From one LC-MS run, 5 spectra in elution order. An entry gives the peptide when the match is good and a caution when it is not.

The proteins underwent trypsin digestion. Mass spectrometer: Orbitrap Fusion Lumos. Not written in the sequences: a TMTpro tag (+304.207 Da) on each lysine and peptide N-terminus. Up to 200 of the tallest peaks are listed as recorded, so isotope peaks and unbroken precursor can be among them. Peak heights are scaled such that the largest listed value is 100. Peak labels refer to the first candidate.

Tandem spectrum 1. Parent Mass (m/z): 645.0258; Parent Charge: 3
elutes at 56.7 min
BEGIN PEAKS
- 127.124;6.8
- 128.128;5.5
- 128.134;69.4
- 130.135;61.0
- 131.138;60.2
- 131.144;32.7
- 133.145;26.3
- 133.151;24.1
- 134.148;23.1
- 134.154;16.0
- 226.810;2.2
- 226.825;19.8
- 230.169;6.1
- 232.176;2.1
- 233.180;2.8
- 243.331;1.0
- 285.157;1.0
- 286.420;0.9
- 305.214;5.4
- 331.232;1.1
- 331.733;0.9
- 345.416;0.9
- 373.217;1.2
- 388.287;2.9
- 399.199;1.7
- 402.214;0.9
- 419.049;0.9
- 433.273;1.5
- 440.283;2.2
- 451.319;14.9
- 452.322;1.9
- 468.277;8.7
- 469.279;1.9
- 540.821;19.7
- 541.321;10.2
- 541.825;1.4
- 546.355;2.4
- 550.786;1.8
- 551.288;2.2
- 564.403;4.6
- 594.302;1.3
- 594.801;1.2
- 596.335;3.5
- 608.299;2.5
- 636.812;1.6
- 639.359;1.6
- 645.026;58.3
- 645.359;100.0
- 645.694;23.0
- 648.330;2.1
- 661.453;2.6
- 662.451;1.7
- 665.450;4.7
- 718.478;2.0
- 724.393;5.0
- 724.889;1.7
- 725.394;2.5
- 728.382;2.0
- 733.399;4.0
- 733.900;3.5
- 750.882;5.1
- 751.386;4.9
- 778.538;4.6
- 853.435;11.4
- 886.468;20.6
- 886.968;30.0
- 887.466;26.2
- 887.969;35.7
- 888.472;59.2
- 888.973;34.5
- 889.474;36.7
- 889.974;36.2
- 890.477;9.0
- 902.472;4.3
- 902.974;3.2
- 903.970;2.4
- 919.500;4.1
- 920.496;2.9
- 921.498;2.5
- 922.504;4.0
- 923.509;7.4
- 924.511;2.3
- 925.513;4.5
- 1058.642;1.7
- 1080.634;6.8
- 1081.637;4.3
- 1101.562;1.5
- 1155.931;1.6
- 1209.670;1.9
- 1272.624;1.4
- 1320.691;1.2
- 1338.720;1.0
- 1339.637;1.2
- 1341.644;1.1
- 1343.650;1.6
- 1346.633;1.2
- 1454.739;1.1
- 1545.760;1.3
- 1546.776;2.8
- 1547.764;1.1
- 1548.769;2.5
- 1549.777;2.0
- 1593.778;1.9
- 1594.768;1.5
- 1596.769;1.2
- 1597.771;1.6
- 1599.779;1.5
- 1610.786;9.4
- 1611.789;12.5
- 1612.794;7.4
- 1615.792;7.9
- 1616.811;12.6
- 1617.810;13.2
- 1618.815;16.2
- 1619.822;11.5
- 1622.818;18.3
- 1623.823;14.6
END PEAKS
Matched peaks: none
Best candidate: unidentified

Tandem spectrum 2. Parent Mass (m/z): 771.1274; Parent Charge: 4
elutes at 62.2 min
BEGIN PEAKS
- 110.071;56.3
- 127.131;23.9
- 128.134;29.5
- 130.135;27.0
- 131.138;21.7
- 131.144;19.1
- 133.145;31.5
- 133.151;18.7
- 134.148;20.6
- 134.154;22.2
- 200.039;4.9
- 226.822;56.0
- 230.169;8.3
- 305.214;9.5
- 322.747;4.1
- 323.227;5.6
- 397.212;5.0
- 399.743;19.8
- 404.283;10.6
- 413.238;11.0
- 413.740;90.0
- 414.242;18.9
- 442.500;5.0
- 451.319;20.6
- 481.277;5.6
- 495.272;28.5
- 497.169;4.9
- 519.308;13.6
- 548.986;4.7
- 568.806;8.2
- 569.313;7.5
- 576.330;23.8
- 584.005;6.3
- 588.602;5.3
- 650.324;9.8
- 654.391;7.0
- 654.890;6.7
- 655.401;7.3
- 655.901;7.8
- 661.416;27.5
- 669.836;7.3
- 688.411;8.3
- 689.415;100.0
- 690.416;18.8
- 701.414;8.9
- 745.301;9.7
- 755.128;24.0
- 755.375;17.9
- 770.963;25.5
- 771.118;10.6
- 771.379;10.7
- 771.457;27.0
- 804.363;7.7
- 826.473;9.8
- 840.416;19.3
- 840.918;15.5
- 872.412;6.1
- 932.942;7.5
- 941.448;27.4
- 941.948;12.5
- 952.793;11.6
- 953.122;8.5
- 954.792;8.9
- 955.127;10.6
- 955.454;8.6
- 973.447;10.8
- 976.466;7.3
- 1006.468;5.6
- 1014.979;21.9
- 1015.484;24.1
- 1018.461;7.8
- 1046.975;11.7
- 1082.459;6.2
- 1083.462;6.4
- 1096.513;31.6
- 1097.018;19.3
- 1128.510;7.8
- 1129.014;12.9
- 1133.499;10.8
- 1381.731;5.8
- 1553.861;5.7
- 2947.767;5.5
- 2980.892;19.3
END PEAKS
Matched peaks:
1082.46: y9
872.41: y12 2+ +NKD
973.45: y14 2+ +SD
1046.98: y15 2+ +F
1128.51: y16 2+ +Y
404.28: b1 +V
519.31: b2 +D
576.33: b3 +G
689.42: b4 +L
826.47: b5 +H
413.74: b5 2+
495.27: b6 2+ +Y
568.81: b7 2+ +F
669.84: b9 2+ +SD
804.36: y7-CH4SO
1018.46: y9-CH4SO
840.42: y12-CH4SO 2+
941.45: y14-CH4SO 2+
1014.98: y15-CH4SO 2+
1096.51: y16-CH4SO 2+
661.42: a4
755.13: prec-CH4SO 4+
110.07: imm H
305.21: intact tag
127.13: reporter ion
128.13: reporter ion
130.14: reporter ion
131.14: reporter ion
131.14: reporter ion
133.15: reporter ion
133.15: reporter ion
134.15: reporter ion
134.15: reporter ion
414.24: b5 2+ isotope
690.42: b4 isotope
755.38: prec-CH4SO 4+ isotope
840.92: y12-CH4SO 2+ isotope
941.95: y14-CH4SO 2+ isotope
1015.48: y15-CH4SO 2+ isotope
1083.46: y9 isotope
1097.02: y16-CH4SO 2+ isotope
1129.01: y16 2+ isotope
Best candidate: VDGLHYFSDNKDVDGDQT(-18.01)YM(+15.99)R
P(correct): 15%
Other possibilities: VDGLHYFSDNKDVD(-18.01)GDQTYM(+15.99)R, probability 10%; VDGLHYFSDNKDVDGD(-18.01)QTYM(+15.99)R, probability 10%

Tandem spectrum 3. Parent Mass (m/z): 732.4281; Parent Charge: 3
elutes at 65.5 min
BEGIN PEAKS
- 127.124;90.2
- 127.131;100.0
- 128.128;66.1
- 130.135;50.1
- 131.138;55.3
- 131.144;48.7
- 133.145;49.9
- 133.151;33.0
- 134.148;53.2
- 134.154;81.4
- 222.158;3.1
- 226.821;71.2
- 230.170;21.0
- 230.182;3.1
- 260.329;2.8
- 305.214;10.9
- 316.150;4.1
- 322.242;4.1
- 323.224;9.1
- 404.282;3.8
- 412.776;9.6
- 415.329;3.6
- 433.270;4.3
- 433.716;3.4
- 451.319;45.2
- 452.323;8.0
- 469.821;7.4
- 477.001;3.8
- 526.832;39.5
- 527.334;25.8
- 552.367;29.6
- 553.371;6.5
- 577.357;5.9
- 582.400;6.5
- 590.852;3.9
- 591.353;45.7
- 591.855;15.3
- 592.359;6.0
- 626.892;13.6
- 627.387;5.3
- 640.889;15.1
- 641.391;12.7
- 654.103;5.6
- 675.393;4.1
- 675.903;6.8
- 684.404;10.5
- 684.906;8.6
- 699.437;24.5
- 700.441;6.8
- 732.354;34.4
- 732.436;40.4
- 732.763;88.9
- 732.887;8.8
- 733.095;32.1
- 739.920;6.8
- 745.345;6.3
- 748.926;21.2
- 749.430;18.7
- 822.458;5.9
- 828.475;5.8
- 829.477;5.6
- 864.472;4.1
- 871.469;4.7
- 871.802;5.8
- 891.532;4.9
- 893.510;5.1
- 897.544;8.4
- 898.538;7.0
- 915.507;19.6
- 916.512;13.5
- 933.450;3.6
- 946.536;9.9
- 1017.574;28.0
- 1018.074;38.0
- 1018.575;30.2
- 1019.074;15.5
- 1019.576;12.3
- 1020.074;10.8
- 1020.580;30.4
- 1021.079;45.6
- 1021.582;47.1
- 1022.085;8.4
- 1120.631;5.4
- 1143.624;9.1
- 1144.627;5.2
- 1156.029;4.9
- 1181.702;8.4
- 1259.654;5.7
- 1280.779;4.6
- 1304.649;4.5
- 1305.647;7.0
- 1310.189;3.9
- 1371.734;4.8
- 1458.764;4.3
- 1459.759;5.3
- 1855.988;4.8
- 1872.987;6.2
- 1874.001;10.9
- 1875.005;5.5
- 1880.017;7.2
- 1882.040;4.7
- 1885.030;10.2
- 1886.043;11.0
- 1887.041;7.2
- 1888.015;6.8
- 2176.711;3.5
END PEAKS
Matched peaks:
451.32: y1 +K
552.37: y2 +T
699.44: y3 +F
828.48: y4 +E
915.51: y5 +S
1143.62: y7 +EV
1371.73: y9 +LD
1458.76: y10 +S
412.78: b2 2+ +KS
526.83: b4 2+ +LD
1181.70: b5 +E
591.35: b5 2+
1280.78: b6 +V
640.89: b6 2+
684.40: b7 2+ +S
748.93: b8 2+ +E
822.46: b9 2+ +F
675.39: b7-H2O 2+
739.92: b8-H2O 2+
864.47: b10-NH3 2+
316.15: SLD internal
305.21: intact tag
127.12: reporter ion
127.13: reporter ion
128.13: reporter ion
130.14: reporter ion
131.14: reporter ion
131.14: reporter ion
133.15: reporter ion
133.15: reporter ion
134.15: reporter ion
134.15: reporter ion
452.32: y1 isotope
527.33: b4 2+ isotope
553.37: y2 isotope
591.86: b5 2+ isotope
592.36: b5 2+ 2nd isotope
641.39: b6 2+ isotope
684.91: b7 2+ isotope
700.44: y3 isotope
749.43: b8 2+ isotope
829.48: y4 isotope
916.51: y5 isotope
1144.63: y7 isotope
1459.76: y10 isotope
Best candidate: KSLDEVSEFTK
P(correct): 99%
Other possibilities: nothing close
Mods: only the fixed ones; Calculated mass: 2194.2667 Da; Intensity explained: 57%; Organism: Bdellovibrio bacteriovorus

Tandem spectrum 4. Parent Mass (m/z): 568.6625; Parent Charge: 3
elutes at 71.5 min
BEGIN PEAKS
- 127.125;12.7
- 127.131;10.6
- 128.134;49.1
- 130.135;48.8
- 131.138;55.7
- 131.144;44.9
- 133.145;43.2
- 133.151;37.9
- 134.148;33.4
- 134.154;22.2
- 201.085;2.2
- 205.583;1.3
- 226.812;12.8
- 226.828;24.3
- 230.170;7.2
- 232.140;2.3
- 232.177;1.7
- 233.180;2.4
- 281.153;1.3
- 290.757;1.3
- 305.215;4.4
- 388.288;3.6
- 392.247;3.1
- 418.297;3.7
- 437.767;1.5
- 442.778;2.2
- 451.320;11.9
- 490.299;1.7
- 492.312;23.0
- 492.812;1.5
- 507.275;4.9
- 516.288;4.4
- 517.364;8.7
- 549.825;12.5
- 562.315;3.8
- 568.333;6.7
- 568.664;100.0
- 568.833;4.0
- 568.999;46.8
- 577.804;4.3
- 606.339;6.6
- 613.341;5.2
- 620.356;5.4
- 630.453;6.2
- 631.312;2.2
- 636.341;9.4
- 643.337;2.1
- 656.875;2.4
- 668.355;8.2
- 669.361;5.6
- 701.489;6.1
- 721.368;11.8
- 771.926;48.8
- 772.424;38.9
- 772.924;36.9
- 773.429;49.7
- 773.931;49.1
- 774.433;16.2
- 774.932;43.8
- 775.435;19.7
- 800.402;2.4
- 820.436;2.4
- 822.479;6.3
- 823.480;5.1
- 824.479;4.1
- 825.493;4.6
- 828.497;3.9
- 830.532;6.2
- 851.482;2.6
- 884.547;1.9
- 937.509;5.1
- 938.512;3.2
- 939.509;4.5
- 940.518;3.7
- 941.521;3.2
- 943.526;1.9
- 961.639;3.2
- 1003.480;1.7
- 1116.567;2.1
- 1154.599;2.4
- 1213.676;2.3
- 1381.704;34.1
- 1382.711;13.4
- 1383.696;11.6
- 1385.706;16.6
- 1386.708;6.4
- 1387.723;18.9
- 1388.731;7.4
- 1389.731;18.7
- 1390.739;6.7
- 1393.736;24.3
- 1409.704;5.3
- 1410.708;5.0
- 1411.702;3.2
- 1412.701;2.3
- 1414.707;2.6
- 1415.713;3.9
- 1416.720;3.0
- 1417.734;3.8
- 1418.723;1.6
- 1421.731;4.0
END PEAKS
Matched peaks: none
Best candidate: no confident match

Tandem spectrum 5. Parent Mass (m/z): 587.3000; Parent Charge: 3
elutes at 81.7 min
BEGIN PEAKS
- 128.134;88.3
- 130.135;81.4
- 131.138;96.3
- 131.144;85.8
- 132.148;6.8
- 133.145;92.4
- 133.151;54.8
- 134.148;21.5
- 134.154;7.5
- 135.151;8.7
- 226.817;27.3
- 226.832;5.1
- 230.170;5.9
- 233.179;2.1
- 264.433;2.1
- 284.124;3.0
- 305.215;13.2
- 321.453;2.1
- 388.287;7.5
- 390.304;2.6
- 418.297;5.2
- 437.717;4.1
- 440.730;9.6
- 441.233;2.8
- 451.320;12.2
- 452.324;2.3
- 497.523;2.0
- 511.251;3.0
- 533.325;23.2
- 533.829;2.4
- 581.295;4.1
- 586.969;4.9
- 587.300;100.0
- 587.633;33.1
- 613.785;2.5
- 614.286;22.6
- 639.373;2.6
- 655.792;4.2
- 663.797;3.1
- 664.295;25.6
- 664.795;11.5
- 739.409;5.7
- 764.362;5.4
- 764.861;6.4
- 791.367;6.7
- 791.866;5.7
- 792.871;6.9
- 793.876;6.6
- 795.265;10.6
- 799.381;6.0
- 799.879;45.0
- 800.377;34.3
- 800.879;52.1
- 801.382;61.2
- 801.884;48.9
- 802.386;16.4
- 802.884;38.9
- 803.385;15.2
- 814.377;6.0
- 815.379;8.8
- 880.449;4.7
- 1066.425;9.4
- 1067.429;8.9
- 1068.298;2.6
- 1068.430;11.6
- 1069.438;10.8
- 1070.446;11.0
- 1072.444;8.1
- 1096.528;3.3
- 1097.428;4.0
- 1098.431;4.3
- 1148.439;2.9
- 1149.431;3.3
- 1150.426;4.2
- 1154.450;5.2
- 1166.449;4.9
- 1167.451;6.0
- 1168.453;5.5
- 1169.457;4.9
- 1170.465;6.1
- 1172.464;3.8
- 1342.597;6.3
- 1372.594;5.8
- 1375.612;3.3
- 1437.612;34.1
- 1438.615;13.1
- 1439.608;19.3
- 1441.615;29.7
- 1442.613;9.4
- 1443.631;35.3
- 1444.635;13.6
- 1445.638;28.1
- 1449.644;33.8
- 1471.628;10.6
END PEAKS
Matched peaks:
451.32: y1 +K
440.73: y4 2+ +FME(+21.98)
1096.53: y6 +SE
614.29: y7 2+ +M
1342.60: y8 +D
418.30: b1 +I
533.33: b2 +D
390.30: a1
581.30: prec-H2O 3+
587.30: prec 3+
880.45: prec 2+
305.22: intact tag
128.13: reporter ion
130.14: reporter ion
131.14: reporter ion
131.14: reporter ion
132.15: reporter ion
133.15: reporter ion
133.15: reporter ion
134.15: reporter ion
134.15: reporter ion
135.15: reporter ion
441.23: y4 2+ isotope
452.32: y1 isotope
587.63: prec 3+ isotope
Best candidate: IDMSEFMEK + a sodium ion in place of a proton (+21.982 Da) (site open)
P(correct): 40%
Other possibilities: nothing close